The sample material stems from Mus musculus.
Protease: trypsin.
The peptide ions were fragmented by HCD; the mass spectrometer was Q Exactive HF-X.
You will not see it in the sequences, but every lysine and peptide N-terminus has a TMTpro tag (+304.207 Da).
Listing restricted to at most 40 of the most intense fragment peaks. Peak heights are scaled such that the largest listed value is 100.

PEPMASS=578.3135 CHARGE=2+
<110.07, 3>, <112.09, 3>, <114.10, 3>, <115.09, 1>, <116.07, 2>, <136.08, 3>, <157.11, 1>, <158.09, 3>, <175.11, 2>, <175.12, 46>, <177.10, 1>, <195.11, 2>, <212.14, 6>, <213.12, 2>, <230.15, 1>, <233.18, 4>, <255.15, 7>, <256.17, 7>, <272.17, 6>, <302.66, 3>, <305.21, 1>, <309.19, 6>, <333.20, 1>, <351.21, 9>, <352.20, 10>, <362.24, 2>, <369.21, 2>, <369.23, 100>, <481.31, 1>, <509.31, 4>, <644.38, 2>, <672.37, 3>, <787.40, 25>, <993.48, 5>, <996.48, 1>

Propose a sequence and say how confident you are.
GFYDPPR
Reliability: confident

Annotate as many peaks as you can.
[(175.12, "y1 +R"), (272.17, "y2 +P"), (369.23, "y3 +P"), (362.24, "b1 +G"), (509.31, "b2 +F"), (672.37, "b3 +Y"), (787.40, "b4 +D"), (157.11, "y1-H2O"), (158.09, "y1-NH3"), (255.15, "y2-NH3"), (351.21, "y3-H2O"), (352.20, "y3-NH3"), (481.31, "a2"), (644.38, "a3"), (195.11, "int. PP"), (112.09, "Imm-R-NH3"), (136.08, "Imm-Y"), (305.21, "whole tag")]

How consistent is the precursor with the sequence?
From the calculated m/z, 578.3095, an error of +6.9 ppm follows.

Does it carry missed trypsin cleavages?
Missed sites: 0.